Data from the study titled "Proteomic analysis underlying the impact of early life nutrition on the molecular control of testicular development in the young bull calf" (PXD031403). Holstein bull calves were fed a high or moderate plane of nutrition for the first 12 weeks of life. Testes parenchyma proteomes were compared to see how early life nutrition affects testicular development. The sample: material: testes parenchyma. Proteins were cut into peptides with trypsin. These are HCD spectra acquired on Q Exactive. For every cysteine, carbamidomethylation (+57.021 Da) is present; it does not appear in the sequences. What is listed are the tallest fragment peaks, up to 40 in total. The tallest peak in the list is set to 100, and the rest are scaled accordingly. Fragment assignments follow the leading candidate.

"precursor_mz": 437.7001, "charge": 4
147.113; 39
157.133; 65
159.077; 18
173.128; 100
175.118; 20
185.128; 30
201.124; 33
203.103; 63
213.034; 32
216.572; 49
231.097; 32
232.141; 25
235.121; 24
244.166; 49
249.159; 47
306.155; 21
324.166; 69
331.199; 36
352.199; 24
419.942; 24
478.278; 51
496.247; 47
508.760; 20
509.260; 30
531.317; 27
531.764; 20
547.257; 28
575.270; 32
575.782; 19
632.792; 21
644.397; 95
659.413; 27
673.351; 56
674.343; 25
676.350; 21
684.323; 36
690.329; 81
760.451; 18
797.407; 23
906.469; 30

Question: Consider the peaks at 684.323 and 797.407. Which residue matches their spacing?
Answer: Between the peaks lies a gap of 113.084, matching leucine or isoleucine (L/I), for which the residue mass is 113.084.

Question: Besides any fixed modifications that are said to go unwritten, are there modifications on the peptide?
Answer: Negative.

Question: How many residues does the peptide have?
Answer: Residue count: 16.

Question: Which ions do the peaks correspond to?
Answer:
175.118 y1 +R
232.141 y2 +G
547.257 y4 +WE
684.323 y5 +H
797.407 y6 +L
496.247 y8^2 +GH
531.764 y9^2 +A
575.270 y10^2 +S
632.792 y11^2 +D
419.942 y15^4

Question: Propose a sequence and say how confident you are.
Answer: APEDADSAGHLHWEGR, confident, 99%